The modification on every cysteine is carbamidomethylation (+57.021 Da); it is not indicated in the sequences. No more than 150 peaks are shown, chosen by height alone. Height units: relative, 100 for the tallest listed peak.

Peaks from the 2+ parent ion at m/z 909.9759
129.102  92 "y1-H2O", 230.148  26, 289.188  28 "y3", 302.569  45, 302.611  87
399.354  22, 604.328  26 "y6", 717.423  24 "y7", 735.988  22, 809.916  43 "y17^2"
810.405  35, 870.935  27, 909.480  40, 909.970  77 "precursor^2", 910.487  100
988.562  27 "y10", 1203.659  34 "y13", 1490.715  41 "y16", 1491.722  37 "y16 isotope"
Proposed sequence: VTKGDDSGATVALSVEAAK
Confidence in the match: probable, 90%
Modified residues: none | Monoisotopic mass: 1817.9371 Da | Mass error: +0.1 ppm | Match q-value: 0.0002 | Protein: Dihydrolipoyl dehydrogenase (ASPBRDRAFT_195411, A0A1L9UMB4) | Residues: 285-303 | Taxon: Aspergillus brasiliensis | Order taken from the database: V1-T2, G4-D6, S7-A9, T10-A12, S14-E16, A17-K19

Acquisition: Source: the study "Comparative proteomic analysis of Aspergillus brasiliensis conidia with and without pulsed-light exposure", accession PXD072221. The sample is from Aspergillus brasiliensis CBS 101740. Sample details: strain: CBS 101740; material: conidia; treatment: untreated control; dose: 0 J/cm2. Enzyme used for proteolysis: trypsin. Which instrument? Q Exactive HF.